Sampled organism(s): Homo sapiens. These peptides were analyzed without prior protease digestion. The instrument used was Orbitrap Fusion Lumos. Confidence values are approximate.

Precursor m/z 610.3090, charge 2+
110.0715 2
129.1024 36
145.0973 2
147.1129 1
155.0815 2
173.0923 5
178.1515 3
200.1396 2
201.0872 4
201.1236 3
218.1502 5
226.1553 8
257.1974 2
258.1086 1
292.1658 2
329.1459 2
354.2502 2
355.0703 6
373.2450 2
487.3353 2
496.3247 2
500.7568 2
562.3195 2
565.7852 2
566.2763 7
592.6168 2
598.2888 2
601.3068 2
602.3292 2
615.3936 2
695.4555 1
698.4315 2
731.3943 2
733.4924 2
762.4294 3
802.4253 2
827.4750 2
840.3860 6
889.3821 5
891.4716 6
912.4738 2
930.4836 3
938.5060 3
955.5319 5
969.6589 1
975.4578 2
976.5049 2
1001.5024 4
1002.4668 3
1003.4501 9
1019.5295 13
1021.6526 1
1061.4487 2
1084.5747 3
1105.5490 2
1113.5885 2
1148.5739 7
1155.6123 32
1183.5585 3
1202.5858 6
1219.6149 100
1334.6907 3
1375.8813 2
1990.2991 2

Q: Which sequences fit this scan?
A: AEQEM(+15.99)QRIKA, confident

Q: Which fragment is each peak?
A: 1219.6149 -> prec, 1019.5295 -> y8, 1148.5739 -> y9, 566.2763 -> y9-17^2+, 891.4716 -> y7, 955.5319 -> y8-64, 173.0923 -> a2, 889.3821 -> b7, 218.1502 -> y2, 201.0872 -> b2, 1002.4668 -> b8, 762.4294 -> y6, 201.1236 -> y2-17, 1084.5747 -> y9-64, 565.7852 -> b9^2+, 200.1396 -> y2-18, 827.4750 -> y7-64, 601.3068 -> prec-18^2+, 329.1459 -> b3, 698.4315 -> y6-64, 615.3936 -> y5, 487.3353 -> y4

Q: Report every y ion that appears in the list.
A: y2, y4, y5, y6, y7, y8 and y9.

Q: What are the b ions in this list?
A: b2, b3, b7, b8 and b9.

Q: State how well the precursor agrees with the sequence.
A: Computed m/z 610.3086, giving +0.6 ppm error.

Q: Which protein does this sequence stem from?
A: Merlin (NF2, P35240), residues 405 to 414.